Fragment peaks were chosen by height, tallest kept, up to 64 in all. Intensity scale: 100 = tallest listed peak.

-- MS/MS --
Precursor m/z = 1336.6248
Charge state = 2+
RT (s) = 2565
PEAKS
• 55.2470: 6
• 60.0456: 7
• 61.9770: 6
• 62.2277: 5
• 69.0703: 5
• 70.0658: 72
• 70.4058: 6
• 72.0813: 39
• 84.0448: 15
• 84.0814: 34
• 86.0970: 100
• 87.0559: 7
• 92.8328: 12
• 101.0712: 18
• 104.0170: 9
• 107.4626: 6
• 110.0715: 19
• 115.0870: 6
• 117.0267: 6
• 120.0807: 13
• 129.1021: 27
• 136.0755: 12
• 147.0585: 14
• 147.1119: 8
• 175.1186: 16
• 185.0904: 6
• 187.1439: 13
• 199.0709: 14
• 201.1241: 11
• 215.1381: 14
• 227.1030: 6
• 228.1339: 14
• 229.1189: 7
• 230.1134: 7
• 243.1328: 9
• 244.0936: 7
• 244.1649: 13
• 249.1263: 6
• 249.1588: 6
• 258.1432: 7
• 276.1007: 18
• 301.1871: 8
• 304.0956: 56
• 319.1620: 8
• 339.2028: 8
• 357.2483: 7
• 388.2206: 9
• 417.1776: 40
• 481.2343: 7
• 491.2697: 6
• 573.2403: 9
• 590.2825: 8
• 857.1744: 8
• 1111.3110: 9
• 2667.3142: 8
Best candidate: C[Propionamide]ELSSSVQTDINLPYLTM[Oxidation]DSSGPK - probable, 90%
Modifications: propionamide on C1 and oxidation on M18
Backbone bonds with an ion: 7 of 23
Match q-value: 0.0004
Protein match: Stress-70 protein, mitochondrial (HSPA9, P38646)
Protein positions: 317-340
Observed mass: 2671.235 Da
Identified fragments: 147.11 = y1 | 244.16 = y2 | 301.19 = y3 | 388.22 = y4 | 590.28 = y6 | 304.10 = b2 | 417.18 = b3 | 129.10 = y1-18 | 573.24 = b5-18 | 147.06 = a1 | 276.10 = a2 | 187.14 = internal-LT-28 | 201.12 = internal-LS | 215.14 = internal-LT | 228.13 = internal-VQ | 229.12 = internal-DI | 230.11 = internal-QT | 243.13 = internal-EL | 60.05 = immonium S | 70.07 = immonium P | 72.08 = immonium V | 84.04 = immonium E-18 | 84.08 = immonium K-17 | 86.10 = immonium L/I | 87.06 = immonium N | 101.07 = immonium Q | 136.08 = immonium Y

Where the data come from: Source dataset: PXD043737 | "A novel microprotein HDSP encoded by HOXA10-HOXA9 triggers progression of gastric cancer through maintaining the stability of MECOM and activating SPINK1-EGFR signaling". In terms of species, the sample is from Homo sapiens. The digesting enzyme was trypsin. Mass spectrometer: Q Exactive HF. Fragmentation method: HCD.